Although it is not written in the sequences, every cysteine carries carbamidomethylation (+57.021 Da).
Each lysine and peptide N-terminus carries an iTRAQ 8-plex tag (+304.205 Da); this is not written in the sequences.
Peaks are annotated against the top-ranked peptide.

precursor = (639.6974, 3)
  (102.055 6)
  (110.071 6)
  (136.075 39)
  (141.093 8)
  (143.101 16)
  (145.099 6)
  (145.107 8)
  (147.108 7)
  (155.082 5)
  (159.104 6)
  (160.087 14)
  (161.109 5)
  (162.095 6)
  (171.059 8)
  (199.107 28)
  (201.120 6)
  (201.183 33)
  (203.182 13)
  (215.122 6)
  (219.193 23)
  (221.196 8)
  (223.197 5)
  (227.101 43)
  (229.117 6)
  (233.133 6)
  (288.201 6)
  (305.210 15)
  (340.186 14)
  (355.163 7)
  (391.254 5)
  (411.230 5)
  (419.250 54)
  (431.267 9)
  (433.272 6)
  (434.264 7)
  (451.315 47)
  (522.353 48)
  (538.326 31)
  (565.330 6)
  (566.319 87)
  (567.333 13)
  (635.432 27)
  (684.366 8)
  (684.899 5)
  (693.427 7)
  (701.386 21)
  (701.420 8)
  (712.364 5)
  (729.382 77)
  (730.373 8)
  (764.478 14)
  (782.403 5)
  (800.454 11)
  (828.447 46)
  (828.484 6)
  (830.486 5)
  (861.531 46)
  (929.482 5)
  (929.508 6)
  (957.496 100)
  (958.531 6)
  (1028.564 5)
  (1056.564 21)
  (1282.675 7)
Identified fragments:
451.32: y1 +K
522.35: y2 +A
635.43: y3 +L
764.48: y4 +E
861.53: y5 +P
431.27: y5(2+)
419.25: b1 +N
566.32: b2 +F
729.38: b3 +Y
828.45: b4 +V
957.50: b5 +E
1056.56: b6 +V
1282.68: b8 +PE
712.36: b3-NH3
391.25: a1
538.33: a2
701.39: a3
800.45: a4
1028.56: a6
199.11: PE-CO internal
201.12: VE-CO internal
227.10: PE internal
229.12: VE internal
340.19: PEL internal
102.06: immonium E
136.08: immonium Y
305.21: whole tag
Match: NFYVEVPELAK
Conf.: 99%
Mods: only the fixed ones
Formula: C76[13C]14H141N19[15N]2O24
Mass error: -8.6 ppm
Intensity explained: 73%
Bond coverage: 10 of 10
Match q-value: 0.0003
Observed mass: 1916.070 Da
Order not fixed by the main ion series: none

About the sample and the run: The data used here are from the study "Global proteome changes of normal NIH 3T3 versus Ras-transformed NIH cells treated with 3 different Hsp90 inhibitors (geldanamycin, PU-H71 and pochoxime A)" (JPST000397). The sample was sourced from Mus musculus. An isogenic pair of normal and Ras-transformed NIH-3T3 mouse fibroblasts was used to test how three chemically different Hsp90 inhibitors (geldanamycin, PU-H71, pochoxime A) change the proteome, and whether transformed cells are more sensitive. Cells were treated at IC25 doses or with DMSO for 24 h, and the eight conditions were multiplexed with iTRAQ 8-plex in three biological experiments, each fractionated before LC-MS/MS. The protein sample was treated with trypsin for digestion. The data come from TripleTOF 5600.